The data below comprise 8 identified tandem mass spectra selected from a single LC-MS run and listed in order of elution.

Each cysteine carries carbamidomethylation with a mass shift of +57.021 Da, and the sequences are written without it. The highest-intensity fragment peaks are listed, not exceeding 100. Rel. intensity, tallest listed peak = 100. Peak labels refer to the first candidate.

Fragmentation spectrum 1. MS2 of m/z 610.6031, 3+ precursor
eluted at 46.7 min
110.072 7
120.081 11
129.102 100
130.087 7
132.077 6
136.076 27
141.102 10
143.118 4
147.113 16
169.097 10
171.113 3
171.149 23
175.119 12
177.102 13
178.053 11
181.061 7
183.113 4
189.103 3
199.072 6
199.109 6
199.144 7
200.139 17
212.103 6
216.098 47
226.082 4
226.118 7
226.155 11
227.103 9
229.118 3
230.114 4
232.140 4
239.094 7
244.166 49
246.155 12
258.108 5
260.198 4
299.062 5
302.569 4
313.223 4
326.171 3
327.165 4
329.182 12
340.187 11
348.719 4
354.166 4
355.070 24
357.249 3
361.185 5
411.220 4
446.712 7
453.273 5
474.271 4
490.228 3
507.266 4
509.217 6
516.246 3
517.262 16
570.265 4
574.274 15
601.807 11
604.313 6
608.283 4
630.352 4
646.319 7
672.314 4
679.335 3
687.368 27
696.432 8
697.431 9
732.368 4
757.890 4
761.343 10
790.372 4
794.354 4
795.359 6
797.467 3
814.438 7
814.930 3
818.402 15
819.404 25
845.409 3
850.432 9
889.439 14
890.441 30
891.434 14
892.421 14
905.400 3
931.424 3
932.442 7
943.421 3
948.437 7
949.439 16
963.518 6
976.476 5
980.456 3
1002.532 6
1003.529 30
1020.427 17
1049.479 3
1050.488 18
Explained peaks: y1 = 175.119; y2 = 232.140; y3 = 361.185; y4 = 474.271; y6 = 646.319; y7 = 761.343; y8 = 889.439; y9 = 976.476; y10++ = 570.265; y12++ = 672.314; y14++ = 794.354; b2-NH3 = 226.082; F immonium = 120.081; Y immonium = 136.076
Putative IDs:
1) NQDEGFYSKDGDLEGR (90%)
Likely co-fragmented peptide: APTGPWVCSSR (2+, m/z 609.29): b2 = 169.097; b4 = 327.165; y4 = 509.217; y5 = 608.283; y8 = 948.437; y9 = 1049.479

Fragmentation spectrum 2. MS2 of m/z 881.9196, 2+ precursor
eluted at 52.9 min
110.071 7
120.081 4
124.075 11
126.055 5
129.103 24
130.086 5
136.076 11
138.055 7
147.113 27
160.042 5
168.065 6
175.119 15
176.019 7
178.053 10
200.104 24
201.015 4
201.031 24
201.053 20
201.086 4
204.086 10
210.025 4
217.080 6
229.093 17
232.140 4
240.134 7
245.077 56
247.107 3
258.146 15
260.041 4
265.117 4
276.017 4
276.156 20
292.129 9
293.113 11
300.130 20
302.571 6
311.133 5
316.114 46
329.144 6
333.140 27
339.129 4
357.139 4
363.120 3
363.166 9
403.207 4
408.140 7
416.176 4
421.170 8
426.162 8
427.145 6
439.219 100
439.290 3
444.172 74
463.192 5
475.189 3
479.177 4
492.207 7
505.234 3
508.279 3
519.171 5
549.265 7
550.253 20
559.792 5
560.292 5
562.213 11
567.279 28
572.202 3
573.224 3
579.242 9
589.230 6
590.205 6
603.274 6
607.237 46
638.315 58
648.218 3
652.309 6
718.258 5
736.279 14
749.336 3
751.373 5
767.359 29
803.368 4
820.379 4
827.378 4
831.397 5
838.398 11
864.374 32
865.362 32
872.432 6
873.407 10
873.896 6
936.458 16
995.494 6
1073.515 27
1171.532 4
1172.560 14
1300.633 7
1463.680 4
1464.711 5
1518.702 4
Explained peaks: y1 = 175.119; y4 = 505.234; y5 = 652.309; y6 = 751.373; y8 = 936.458; y9 = 1073.515; y10 = 1172.560; y11 = 1300.633; y12 = 1463.680; b2 = 229.093; b3 = 300.130; b4 = 463.192; b7 = 827.378; prec-NH3++ = 873.407; H immonium = 110.071; F immonium = 120.081; Y immonium = 136.076
Putative IDs:
1) NNAYQVHANVFNTDR (90%)

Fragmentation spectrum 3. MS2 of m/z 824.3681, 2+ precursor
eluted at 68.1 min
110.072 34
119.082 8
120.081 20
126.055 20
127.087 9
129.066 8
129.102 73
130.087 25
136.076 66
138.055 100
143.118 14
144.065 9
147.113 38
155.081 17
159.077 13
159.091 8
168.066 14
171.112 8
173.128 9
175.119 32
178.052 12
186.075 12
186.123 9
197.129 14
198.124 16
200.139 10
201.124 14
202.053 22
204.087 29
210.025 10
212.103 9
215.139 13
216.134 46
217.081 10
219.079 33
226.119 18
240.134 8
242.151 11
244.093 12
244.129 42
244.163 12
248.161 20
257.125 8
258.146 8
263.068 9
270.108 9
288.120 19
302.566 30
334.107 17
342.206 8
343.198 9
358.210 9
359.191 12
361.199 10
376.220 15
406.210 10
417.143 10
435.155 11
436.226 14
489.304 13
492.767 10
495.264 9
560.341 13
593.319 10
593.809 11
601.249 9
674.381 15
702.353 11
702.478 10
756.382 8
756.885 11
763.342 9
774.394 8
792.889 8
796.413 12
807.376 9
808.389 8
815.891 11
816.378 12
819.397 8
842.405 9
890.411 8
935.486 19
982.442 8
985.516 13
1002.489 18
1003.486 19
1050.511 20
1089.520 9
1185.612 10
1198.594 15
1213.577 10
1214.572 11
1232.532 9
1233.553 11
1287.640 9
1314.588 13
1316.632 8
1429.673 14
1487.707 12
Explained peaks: y1 = 147.113; y2 = 248.161; y3 = 376.220; y4 = 489.304; y5 = 560.341; y6 = 674.381; y10 = 1213.577; y12 = 1429.673; b2 = 219.079; b3 = 334.107; b4 = 435.155; y1-H2O = 129.102; y1-NH3 = 130.087; y3-H2O = 358.210; y3-NH3 = 359.191; b2-CH4SO = 155.081; b3-CH4SO = 270.108; b4-H2O = 417.143; internal LQT = 343.198; F immonium = 120.081; Y immonium = 136.076; y10 iso1 = 1214.572
Putative IDs:
1) AM[Oxidation]DTYDNFNALQTK (99%)

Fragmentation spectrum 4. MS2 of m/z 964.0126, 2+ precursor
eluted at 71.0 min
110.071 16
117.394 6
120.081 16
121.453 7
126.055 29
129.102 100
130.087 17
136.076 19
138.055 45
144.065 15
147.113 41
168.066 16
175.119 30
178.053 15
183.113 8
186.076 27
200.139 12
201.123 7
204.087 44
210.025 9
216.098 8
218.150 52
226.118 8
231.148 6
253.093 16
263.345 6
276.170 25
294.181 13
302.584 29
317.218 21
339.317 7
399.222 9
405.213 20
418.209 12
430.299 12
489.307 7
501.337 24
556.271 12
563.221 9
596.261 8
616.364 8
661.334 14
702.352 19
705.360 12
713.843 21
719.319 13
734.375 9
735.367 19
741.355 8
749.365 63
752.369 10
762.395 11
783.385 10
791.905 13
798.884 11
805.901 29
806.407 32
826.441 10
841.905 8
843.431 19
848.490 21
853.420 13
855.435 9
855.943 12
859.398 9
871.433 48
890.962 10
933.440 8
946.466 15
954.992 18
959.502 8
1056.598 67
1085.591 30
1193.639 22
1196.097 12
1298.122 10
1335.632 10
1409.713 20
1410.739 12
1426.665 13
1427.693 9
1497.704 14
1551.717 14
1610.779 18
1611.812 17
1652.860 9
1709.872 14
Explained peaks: y1 = 147.113; y2 = 218.150; y3 = 317.218; y4 = 430.299; y5 = 501.337; y6 = 616.364; y10 = 1056.598; y11 = 1193.639; y13 = 1409.713; y13++ = 705.360; y15++ = 826.441; b2 = 276.170; b3 = 405.213; b6 = 734.375; b7 = 871.433; b12 = 1426.665; b12++ = 713.843; b13 = 1497.704; b13++ = 749.365; b14 = 1610.779; b14++ = 805.901; b15 = 1709.872; b15++ = 855.435; b16++ = 890.962; y1-H2O = 129.102; y1-NH3 = 130.087; y2-H2O = 200.139; y2-NH3 = 201.123; b7-H2O = 853.420; a7 = 843.431; prec-H2O++ = 954.992; internal DALV = 399.222; H immonium = 110.071; F immonium = 120.081; b14++ iso1 = 806.407; b15++ iso1 = 855.943
Putative IDs:
1) FKEISEHPETIDALVAK (99%)

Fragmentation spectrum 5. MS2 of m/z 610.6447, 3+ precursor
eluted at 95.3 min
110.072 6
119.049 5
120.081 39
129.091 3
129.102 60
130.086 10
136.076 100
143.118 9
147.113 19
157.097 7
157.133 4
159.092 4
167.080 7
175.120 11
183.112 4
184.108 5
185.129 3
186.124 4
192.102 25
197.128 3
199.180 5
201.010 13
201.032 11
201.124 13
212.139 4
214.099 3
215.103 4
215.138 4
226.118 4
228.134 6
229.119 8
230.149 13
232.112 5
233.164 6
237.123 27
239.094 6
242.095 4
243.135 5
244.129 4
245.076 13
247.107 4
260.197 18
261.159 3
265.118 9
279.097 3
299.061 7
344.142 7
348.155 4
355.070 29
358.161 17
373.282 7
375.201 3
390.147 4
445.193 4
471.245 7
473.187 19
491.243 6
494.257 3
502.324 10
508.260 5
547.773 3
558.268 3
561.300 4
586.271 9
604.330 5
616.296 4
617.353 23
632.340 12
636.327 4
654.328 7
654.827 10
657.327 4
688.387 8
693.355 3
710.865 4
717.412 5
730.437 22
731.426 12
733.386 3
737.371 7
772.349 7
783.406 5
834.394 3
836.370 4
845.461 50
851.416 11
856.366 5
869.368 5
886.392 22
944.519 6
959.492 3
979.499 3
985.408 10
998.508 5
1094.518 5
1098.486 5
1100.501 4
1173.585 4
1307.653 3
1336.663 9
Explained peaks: y1 = 147.113; y2 = 260.197; y3 = 373.282; y4 = 502.324; y5 = 617.353; y6 = 730.437; y7 = 845.461; y8 = 944.519; y10 = 1173.585; y11 = 1336.663; y13++ = 783.406; b2 = 265.118; b4 = 494.257; b5 = 657.327; b6 = 772.349; b7 = 886.392; b9 = 1100.501; y1-H2O = 129.102; y1-NH3 = 130.086; b2-H2O = 247.107; b3-H2O = 348.155; b7-NH3 = 869.368; a2 = 237.123; internal LDE = 358.161; internal LDEI = 471.245; internal DLDE = 473.187; Y immonium = 136.076
Putative IDs:
1) YTTKYDNVDLDEILK (99%)

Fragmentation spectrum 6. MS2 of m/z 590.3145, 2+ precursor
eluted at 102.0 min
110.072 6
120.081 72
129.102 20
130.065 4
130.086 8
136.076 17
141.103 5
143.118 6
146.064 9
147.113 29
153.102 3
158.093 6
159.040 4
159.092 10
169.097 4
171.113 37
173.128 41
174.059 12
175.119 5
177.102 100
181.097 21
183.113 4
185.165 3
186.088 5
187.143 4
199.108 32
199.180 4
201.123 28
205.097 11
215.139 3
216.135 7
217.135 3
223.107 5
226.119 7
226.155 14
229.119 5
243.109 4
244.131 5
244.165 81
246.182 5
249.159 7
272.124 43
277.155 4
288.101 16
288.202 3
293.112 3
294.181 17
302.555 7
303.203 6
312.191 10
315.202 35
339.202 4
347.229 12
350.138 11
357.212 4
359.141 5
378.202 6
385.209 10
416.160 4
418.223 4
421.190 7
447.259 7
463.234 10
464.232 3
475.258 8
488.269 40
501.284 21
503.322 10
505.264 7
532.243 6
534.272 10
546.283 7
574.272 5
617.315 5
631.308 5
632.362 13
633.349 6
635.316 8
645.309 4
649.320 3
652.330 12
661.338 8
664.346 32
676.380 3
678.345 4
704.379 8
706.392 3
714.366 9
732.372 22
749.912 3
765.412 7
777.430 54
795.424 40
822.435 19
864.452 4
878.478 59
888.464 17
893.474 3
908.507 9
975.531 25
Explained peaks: y1 = 147.113; y2 = 244.165; y3 = 315.202; y4 = 501.284; y5 = 664.346; y6 = 777.430; y7 = 878.478; y8 = 975.531; y8++ = 488.269; b2 = 205.097; y1-H2O = 129.102; y1-NH3 = 130.086; y2-H2O = 226.155; b6-H2O = 661.338; a2 = 177.102; internal AP-CO = 141.103; internal AP = 169.097; internal PT-CO = 171.113; internal PT-H2O = 181.097; internal TL-CO = 187.143; internal PT = 199.108; internal TL = 215.139; internal LY-CO = 249.159; internal LY = 277.155; internal PTL-H2O = 294.181; internal PTL = 312.191; internal TLY = 378.202; internal YWA = 421.190; internal LYW = 463.234; internal PTLY = 475.258; internal LYWA = 534.272; internal PTLYWA = 732.372; F immonium = 120.081; Y immonium = 136.076; W immonium = 159.092
Putative IDs:
1) GFPTLYWAPK (99%)

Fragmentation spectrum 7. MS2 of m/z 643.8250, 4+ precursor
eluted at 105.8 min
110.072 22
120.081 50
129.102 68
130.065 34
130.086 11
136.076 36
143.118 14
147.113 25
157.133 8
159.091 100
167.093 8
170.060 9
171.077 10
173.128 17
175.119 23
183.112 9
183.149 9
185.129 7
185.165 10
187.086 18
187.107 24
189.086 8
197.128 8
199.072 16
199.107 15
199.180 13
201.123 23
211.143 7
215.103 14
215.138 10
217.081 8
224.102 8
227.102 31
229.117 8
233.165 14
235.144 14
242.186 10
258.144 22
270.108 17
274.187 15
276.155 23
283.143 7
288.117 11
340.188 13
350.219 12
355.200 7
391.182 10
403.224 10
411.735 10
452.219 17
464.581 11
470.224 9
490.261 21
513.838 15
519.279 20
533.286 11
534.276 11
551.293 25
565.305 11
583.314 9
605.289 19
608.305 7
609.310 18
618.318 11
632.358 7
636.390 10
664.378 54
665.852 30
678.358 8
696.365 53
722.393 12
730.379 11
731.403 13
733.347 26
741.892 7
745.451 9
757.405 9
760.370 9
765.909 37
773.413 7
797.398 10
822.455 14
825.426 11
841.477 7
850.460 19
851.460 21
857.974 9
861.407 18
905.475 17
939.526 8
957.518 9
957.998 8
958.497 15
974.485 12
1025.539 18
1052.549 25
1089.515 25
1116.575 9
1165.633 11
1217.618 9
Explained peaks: y1 = 147.113; y2 = 276.155; y3 = 391.182; y4 = 519.279; y5 = 632.358; y6 = 745.451; y7 = 905.475; y8 = 1052.549; y9 = 1165.633; y9++ = 583.314; y11++ = 696.365; y11+++ = 464.581; y13++ = 797.398; b3 = 350.219; b5 = 551.293; b6 = 664.378; b7 = 850.460; b8++ = 490.261; y1-H2O = 129.102; y1-NH3 = 130.086; y2-H2O = 258.144; y3-H2O++ = 187.086; b5-H2O = 533.286; b5-NH3 = 534.276; a2 = 185.165; internal PEL = 340.188; internal PELFCL = 760.370; H immonium = 110.072; F immonium = 120.081; W immonium = 159.091
Putative IDs:
1) VIHSNLWESDPELFCLIKDEK (99%)

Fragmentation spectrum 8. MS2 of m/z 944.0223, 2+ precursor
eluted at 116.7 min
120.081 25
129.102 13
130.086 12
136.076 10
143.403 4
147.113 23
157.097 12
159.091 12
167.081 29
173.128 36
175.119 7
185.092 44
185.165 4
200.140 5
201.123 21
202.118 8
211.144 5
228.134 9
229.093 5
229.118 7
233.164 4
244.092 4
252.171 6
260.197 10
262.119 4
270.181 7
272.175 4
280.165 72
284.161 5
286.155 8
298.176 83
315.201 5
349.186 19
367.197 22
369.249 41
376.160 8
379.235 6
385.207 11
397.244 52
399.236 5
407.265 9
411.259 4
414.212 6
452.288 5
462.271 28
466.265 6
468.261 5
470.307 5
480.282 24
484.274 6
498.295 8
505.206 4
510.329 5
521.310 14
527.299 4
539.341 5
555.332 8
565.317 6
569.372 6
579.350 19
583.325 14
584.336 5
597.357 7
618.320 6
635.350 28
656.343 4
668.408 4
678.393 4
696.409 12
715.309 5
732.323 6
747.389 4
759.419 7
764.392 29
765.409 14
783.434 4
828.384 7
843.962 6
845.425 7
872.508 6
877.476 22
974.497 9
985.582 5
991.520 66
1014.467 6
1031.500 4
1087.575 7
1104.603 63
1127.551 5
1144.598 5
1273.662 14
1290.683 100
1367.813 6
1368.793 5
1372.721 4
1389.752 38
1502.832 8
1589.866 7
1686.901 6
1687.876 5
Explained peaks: y1 = 147.113; y2 = 260.197; y3 = 407.265; y4 = 521.310; y5 = 635.350; y6 = 764.392; y7 = 877.476; y8 = 991.520; y9 = 1104.603; y10 = 1290.683; y11 = 1389.752; y12 = 1502.832; y13 = 1589.866; y14++ = 843.962; b2 = 201.123; b3 = 298.176; b4 = 385.207; b5 = 498.295; b6 = 597.357; b7 = 783.434; y1-H2O = 129.102; y1-NH3 = 130.086; y5-NH3 = 618.320; y8-NH3 = 974.497; y9-NH3 = 1087.575; y10-NH3 = 1273.662; y11-NH3 = 1372.721; b3-H2O = 280.165; b4-H2O = 367.197; b5-H2O = 480.282; b6-H2O = 579.350; a2 = 173.128; a3 = 270.181; internal PS-CO = 157.097; internal PS-H2O = 167.081; internal PS = 185.092; internal LN-CO = 200.140; internal LP = 211.144; internal LN = 228.134; internal NN = 229.093; internal EN = 244.092; internal NF = 262.119; internal VW = 286.155; internal NNF = 376.160; internal PSLV = 397.244; internal LVW = 399.236; internal LPSL = 411.259; internal WLN = 414.212; internal ENNF = 505.206; internal WLNL = 527.299; internal PSLVW = 583.325; internal PSLVWL = 696.409; F immonium = 120.081; W immonium = 159.091
Putative IDs:
1) SLPSLVWLNLENNFIK (99%)

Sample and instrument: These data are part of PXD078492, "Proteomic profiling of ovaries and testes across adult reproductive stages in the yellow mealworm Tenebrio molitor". The sample comes from Tenebrio molitor. The study profiles the proteomes of adult yellow mealworm gonads to follow reproductive ageing. Ovaries and testes were taken from one eclosion cohort at 1, 20 and 50 days after eclosion: newly emerged adults, peak oviposition and post-peak. Recorded for this sample: material: ovary; time: 1 days post-eclosion. Cleaved with trypsin. Spectra from Q Exactive HF, fragmentation method HCD.